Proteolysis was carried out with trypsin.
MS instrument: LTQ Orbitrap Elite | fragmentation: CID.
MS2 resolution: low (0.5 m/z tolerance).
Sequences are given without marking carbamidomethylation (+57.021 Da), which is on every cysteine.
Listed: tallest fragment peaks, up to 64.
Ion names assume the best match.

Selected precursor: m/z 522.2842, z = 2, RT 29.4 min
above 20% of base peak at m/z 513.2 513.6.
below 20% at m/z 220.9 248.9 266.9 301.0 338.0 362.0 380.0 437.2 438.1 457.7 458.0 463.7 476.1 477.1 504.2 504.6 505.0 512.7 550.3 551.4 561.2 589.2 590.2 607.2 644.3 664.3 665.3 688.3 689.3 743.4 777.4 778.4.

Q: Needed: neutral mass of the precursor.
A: Neutral mass = 2 × (m/z − 1.00728) = 1042.554 Da.

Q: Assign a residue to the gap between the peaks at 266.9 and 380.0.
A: A gap of 113.1 fits leucine or isoleucine (L/I), residue mass 113.1.

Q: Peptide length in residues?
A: It has 8 residues.

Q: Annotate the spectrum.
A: 248.9 b2-H2O, 266.9 b2, 338.0 y2, 362.0 b3-H2O, 380.0 b3, 437.2 y3, 438.1 y3 iso1, 457.7 y7 2+, 476.1 b4-H2O, 513.2 p-H2O 2+, 550.3 y4, 551.4 y4 iso1, 589.2 b5-H2O, 607.2 b5, 664.3 y5, 665.3 y5 iso1, 688.3 b6-H2O, 777.4 y6, 778.4 y6 iso1

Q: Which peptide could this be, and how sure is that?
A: {"EHLNIVYR": 0.99}

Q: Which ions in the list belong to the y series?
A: y2, y3, y4, y5, y6 and y7.

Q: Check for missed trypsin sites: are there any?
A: No, none.